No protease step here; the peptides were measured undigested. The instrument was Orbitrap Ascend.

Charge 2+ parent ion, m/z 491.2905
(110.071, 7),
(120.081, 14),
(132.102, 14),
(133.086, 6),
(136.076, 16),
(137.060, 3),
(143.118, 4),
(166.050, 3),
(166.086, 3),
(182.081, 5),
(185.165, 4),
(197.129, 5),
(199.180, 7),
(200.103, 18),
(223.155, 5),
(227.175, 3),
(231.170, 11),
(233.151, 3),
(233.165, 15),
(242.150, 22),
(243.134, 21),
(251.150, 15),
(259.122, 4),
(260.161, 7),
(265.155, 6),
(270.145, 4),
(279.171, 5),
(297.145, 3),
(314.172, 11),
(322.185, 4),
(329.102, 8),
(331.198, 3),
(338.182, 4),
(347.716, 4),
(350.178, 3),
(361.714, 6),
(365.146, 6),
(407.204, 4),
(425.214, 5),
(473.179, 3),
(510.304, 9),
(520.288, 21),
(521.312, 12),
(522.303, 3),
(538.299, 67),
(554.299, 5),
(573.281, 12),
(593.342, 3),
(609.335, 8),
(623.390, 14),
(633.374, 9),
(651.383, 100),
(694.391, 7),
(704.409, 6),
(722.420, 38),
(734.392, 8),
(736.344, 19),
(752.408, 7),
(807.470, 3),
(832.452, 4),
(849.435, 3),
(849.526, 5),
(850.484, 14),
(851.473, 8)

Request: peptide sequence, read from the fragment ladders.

The neutral mass calculated from the precursor m/z 491.2905 and charge 2+ is 980.566 Da.

From a start of water plus a proton (19.018), the y ions read from the C-terminal end:
y1 132.102: +113.084 = L/I
y2 260.161: +128.059 = Q
y3 331.198: +71.037 = A
What is left from the last y ion to MH+: 650.38 = residues left unassigned

The b-ion series, read from the N-terminus, with a start of 1.007 (one proton):
b2 251.150: +250.143 = possibly H + L/I
b3 338.182: +87.032 = S
b4 425.214: +87.032 = S
b5 538.299: +113.085 = L/I
b6 651.383: +113.084 = L/I
b7 722.420: +71.037 = A
b8 850.484: +128.064 = Q
The whole peptide (MH+ - H2O) lies 113.08 above the last b ion, matching L/I

Reading, N- to C-terminus: {250.143}SSLLAQL (unresolved stretches are given as masses). L stands for leucine or isoleucine, which have the same mass.

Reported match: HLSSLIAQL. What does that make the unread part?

HL accounts for the 250.143 gap (calc. 250.143).
Total: 980.565 Da calculated, 980.566 Da from the precursor.

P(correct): 0.99
Peak labels:
651.38 b6
538.30 b5
722.42 b7
242.15 y2-H2O
243.13 y2-NH3
520.29 b5-H2O
200.10 internal AQ
251.15 b2
623.39 a6
132.10 y1
850.48 b8
314.17 y3-NH3
633.37 b6-H2O
510.30 a5
110.07 H immonium
260.16 y2
199.18 internal LI-CO
704.41 b7-H2O
361.71 b7^2
425.21 b4
223.16 a2
407.20 b4-H2O
338.18 b3
331.20 y3
227.18 internal LI